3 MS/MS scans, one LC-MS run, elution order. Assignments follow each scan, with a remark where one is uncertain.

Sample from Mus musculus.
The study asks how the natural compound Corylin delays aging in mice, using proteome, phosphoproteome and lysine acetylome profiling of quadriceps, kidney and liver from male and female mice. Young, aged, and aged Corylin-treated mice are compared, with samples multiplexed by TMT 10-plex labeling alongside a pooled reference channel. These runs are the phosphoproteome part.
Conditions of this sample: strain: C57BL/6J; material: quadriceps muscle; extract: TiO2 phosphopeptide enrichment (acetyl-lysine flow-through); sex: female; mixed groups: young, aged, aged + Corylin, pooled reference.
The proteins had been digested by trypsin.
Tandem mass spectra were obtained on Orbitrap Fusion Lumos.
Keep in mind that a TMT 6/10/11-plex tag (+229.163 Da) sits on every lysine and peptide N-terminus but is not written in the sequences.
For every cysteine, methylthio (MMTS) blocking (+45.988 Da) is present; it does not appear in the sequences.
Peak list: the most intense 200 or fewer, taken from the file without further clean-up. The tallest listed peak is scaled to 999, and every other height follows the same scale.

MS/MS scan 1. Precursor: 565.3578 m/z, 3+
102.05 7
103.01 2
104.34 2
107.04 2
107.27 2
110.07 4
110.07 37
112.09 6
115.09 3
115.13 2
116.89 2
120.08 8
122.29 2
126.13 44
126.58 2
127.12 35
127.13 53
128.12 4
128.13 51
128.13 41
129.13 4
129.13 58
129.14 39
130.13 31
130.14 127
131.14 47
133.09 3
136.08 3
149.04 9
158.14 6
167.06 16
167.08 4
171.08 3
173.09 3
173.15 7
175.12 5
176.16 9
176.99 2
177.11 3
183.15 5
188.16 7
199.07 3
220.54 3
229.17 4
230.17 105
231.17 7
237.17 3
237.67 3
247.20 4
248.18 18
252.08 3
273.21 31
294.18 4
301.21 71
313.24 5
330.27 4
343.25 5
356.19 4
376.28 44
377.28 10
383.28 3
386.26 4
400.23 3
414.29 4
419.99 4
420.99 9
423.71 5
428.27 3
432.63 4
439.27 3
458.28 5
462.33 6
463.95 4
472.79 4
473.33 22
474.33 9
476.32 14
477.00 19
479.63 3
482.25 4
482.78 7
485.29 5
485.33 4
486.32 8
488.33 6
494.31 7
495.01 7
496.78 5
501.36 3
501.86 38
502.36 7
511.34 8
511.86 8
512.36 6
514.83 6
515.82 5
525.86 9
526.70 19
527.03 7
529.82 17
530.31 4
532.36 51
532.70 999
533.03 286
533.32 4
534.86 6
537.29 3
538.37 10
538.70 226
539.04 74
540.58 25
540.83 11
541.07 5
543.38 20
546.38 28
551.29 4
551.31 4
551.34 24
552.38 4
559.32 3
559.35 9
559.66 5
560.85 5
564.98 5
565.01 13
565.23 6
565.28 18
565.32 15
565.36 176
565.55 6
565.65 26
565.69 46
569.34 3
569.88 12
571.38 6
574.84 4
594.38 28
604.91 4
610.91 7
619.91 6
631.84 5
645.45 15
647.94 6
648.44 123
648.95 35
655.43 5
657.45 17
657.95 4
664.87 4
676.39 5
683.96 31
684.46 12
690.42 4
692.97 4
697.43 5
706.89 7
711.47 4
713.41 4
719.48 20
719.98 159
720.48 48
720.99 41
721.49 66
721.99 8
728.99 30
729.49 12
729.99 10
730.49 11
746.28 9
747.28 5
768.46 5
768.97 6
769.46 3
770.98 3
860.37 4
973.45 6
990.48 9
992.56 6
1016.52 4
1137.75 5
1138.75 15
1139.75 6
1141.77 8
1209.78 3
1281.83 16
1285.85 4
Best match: APIT(ph)KVGLK, high
Peak annotations: 126.13 -> tag reporter; 127.12 -> tag reporter; 127.13 -> tag reporter; 128.12 -> tag reporter; 128.13 -> tag reporter; 128.13 -> tag reporter; 129.13 -> tag reporter; 129.13 -> tag reporter; 129.14 -> tag reporter; 130.13 -> tag reporter; 130.14 -> tag reporter; 131.14 -> tag reporter; 230.17 -> tag ion; 231.17 -> tag ion isotope; 273.21 -> a1; 301.21 -> b1; 376.28 -> y1; 377.28 -> y1 isotope; 476.32 -> b5-H3PO4++; 501.86 -> y5++; 502.36 -> y5++ isotope; 511.34 -> b3; 525.86 -> b6-H3PO4++; 532.70 -> precursor-H3PO4+++; 533.03 -> precursor-H3PO4+++ isotope; 543.38 -> y6-H3PO4++; 546.38 -> y3; 559.35 -> precursor-H2O+++; 565.36 -> precursor+++; 565.69 -> precursor+++ isotope; 574.84 -> b6++; 594.38 -> b4-H3PO4; 610.91 -> b8-H3PO4++; 645.45 -> y4; 648.44 -> y8-H3PO4++; 648.95 -> y8-H3PO4++ isotope; 697.43 -> y8++

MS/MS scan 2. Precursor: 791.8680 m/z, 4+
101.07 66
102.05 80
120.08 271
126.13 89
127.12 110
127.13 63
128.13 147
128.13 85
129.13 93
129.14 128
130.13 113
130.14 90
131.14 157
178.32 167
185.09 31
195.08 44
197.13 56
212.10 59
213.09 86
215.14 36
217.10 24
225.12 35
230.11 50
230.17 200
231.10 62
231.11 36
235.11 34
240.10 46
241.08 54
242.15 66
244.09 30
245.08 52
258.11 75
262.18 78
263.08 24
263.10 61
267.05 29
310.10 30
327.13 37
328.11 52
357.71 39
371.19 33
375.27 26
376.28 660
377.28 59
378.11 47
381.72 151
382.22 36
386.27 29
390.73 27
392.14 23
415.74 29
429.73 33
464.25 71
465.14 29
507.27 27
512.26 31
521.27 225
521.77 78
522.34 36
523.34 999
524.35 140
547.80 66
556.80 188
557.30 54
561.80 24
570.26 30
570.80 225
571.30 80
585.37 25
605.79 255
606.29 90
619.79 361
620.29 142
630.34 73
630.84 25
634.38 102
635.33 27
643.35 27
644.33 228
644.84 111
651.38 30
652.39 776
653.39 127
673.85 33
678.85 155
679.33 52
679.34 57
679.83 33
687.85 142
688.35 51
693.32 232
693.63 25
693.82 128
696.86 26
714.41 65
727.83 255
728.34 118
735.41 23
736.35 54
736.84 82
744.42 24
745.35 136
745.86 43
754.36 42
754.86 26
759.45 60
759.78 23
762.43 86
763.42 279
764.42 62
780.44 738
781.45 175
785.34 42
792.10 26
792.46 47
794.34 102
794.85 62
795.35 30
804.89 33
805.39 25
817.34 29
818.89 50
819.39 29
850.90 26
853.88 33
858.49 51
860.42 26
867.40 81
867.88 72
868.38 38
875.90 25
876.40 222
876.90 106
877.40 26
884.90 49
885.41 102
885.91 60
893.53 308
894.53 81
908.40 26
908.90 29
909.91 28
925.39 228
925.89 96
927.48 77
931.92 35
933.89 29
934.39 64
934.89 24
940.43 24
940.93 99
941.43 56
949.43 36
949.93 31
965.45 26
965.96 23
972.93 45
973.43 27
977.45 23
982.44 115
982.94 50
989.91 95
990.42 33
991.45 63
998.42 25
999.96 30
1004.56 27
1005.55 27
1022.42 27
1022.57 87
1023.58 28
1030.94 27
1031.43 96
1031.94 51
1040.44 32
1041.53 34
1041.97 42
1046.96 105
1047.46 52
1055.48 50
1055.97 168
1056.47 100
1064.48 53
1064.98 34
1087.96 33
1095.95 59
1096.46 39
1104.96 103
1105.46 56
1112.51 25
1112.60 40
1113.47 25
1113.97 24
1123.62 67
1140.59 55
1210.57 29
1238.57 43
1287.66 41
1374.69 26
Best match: no confident match

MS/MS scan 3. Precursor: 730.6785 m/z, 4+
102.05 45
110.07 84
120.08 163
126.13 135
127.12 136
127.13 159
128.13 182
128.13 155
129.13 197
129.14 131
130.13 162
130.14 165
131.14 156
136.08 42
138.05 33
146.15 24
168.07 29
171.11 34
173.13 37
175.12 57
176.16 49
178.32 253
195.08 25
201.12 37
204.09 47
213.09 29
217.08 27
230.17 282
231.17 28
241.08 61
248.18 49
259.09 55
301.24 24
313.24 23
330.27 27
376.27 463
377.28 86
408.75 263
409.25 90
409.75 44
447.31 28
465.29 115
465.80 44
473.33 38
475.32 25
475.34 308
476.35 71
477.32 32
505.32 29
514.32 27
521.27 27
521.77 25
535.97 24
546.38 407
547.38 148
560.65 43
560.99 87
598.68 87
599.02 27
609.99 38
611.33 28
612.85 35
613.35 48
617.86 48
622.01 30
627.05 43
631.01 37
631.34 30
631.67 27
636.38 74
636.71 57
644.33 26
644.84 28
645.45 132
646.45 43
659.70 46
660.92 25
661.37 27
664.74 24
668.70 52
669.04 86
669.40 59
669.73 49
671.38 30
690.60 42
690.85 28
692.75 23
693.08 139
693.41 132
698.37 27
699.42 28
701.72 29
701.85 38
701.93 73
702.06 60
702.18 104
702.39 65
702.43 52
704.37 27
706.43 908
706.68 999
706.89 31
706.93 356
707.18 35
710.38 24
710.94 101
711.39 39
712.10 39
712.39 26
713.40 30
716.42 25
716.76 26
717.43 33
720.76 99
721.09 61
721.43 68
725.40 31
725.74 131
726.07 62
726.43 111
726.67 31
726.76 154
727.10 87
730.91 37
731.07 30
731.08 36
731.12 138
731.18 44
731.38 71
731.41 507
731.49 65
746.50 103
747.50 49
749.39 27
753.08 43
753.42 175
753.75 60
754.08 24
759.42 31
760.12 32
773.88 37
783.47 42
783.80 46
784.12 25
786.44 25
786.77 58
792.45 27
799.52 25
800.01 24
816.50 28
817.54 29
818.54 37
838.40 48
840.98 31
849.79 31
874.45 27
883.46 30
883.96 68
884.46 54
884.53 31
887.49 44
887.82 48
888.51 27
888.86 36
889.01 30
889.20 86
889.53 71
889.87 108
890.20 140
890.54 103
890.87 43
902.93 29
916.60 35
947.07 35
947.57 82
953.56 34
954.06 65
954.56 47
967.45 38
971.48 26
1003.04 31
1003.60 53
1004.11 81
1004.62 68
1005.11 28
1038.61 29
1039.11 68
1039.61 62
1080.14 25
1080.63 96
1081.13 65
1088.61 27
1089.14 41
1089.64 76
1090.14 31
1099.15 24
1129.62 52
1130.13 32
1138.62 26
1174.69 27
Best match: NKDLPES(ph)ALRDLIVATVAVK, very high
Peak annotations: 102.05 -> imm E; 126.13 -> tag reporter; 127.12 -> tag reporter; 127.13 -> tag reporter; 128.13 -> tag reporter; 128.13 -> tag reporter; 129.13 -> tag reporter; 129.14 -> tag reporter; 130.13 -> tag reporter; 130.14 -> tag reporter; 131.14 -> tag reporter; 230.17 -> tag ion; 231.17 -> tag ion isotope; 376.27 -> y1; 377.28 -> y1 isotope; 408.75 -> b3++; 409.25 -> b3++ isotope; 409.75 -> b3++ 2nd isotope; 465.29 -> b4++; 465.80 -> b4++ isotope; 475.34 -> y2; 476.35 -> y2 isotope; 546.38 -> y3; 547.38 -> y3 isotope; 612.85 -> b7-H3PO4++; 613.35 -> b7-H3PO4++ isotope; 631.01 -> b12+++; 631.34 -> b12+++ isotope; 631.67 -> b12+++ 2nd isotope; 645.45 -> y4; 646.45 -> y4 isotope; 668.70 -> b13+++; 669.04 -> b13+++ isotope; 701.72 -> b14+++; 702.06 -> b14+++ isotope; 702.39 -> b14+++ 2nd isotope; 725.40 -> b15+++; 726.43 -> precursor-NH3++++; 726.67 -> precursor-NH3++++ isotope; 746.50 -> y5; 747.50 -> y5 isotope; 799.52 -> y13++; 800.01 -> y13++ isotope; 816.50 -> b3; 817.54 -> y6; 916.60 -> y7; 947.07 -> y16-H3PO4++; 953.56 -> b13-H3PO4++; 954.06 -> b13-H3PO4++ isotope; 954.56 -> b13-H3PO4++ 2nd isotope; 1038.61 -> b15-H3PO4++; 1039.11 -> b15-H3PO4++ isotope; 1039.61 -> b15-H3PO4++ 2nd isotope; 1089.14 -> b16-H3PO4++; 1089.64 -> b16-H3PO4++ isotope; 1090.14 -> b16-H3PO4++ 2nd isotope; 1129.62 -> b16-NH3++; 1130.13 -> b16-NH3++ isotope